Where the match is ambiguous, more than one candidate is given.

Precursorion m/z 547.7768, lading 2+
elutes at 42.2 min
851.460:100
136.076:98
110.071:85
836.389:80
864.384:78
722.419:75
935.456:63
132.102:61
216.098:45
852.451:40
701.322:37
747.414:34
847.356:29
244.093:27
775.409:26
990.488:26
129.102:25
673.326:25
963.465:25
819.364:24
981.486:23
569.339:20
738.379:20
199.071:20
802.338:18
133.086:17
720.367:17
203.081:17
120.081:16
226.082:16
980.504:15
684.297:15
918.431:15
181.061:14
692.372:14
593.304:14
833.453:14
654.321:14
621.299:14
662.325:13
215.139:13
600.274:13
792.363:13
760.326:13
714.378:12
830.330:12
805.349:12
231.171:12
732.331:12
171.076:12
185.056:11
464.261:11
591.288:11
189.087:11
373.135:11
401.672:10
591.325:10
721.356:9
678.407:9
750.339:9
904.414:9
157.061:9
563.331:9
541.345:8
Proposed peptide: NEEARTYVL
Probability correct: 99%
Runners-up: none found
Calculated monoisotopic mass: 1093.5404 Da
Mass error: -1.2 ppm
Share of listed intensity explained: 47%
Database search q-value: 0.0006
Protein: Mitogen-activated protein kinase kinase kinase 6 (MAP3K6, O95382)
Species: Homo sapiens
Precursor neutral mass: 1093.539 Da
Order taken from the database: A4-R5
Annotated peaks:
y1 +L 132.102
y2 +V 231.171
y6 722.419
y7 +E 851.460
y8 +E 980.504
b2 +NE 244.093
b3 +E 373.135
b5 +AR 600.274
b6 +T 701.322
b7 +Y 864.384
y7-H2O 833.453
b2-H2O 226.082
b6-NH3 684.297
b7-NH3 847.356
a2 216.098
a6 673.326
a7 836.389
immonium Y 136.076

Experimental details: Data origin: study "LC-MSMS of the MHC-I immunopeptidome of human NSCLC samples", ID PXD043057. Sample from Homo sapiens. Conditions of this sample: material: lung tumor tissue; clinical group: non-small cell lung carcinoma; extract: MHC class I immunoprecipitation (W6/32), eluted peptides. Note that the peptides were measured with no protease digestion. MS used: orbitrap.